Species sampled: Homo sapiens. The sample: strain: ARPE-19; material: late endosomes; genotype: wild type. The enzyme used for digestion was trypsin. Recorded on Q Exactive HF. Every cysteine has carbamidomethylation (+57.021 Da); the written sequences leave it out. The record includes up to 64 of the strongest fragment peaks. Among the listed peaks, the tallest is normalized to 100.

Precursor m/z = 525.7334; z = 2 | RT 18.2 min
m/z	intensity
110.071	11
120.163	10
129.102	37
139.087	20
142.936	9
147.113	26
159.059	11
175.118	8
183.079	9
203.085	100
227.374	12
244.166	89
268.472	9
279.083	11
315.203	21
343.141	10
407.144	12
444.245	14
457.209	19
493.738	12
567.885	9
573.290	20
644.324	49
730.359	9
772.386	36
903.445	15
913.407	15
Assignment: M(ox)MQAEEAPK
Posterior probability: 55%
Could also be: MM(ox)QAEEAPK 45%
Source protein: Calcium-transporting ATPase type 2C member 1 (ATP2C1, P98194)
Organism: Homo sapiens
Neutral mass: 1049.452 Da
Interpreted peaks, taking the likeliest candidate: 129.102 y1-H2O, 147.113 y1, 244.166 y2, 279.083 b2, 315.203 y3, 343.141 b3-CH4SO, 407.144 b3, 444.245 y4, 493.738 prec-CH4SO 2+, 573.290 y5, 644.324 y6, 772.386 y7